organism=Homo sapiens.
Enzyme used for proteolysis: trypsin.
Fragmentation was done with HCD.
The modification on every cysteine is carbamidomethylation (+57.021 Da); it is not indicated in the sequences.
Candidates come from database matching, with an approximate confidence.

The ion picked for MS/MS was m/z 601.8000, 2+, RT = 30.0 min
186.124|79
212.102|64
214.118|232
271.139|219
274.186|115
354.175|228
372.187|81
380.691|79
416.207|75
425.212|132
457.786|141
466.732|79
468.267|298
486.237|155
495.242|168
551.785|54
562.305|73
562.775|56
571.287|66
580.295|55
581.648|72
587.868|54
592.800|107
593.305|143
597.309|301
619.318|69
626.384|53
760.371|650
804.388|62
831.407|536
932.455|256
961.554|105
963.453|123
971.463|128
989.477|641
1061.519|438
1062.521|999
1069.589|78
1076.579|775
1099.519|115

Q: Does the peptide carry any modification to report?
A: Yes. Modification list: carbamylation on the N-terminus.

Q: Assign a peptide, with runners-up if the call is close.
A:
- [Carbamyl]-GIGTAYEGHVR, probability 99%

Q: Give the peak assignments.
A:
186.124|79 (a2)
212.102|64 (?)
214.118|232 (b2)
271.139|219 (b3)
274.186|115 (y2)
354.175|228 (b4-H2O)
372.187|81 (b4)
380.691|79 (y6^2)
416.207|75 (y7^2)
425.212|132 (b5-H2O)
457.786|141 (?)
466.732|79 (y8^2)
468.267|298 (y4)
486.237|155 (y9-H2O^2)
495.242|168 (y9^2)
551.785|54 (y10^2)
562.305|73 (?)
562.775|56 (?)
571.287|66 (?)
580.295|55 (?)
581.648|72 (?)
587.868|54 (?)
592.800|107 (?)
593.305|143 (?)
597.309|301 (y5)
619.318|69 (?)
626.384|53 (?)
760.371|650 (y6)
804.388|62 (?)
831.407|536 (y7)
932.455|256 (y8)
961.554|105 (?)
963.453|123 (?)
971.463|128 (y9-H2O)
989.477|641 (y9)
1061.519|438 (?)
1062.521|999 (?)
1069.589|78 (?)
1076.579|775 (?)
1099.519|115 (?)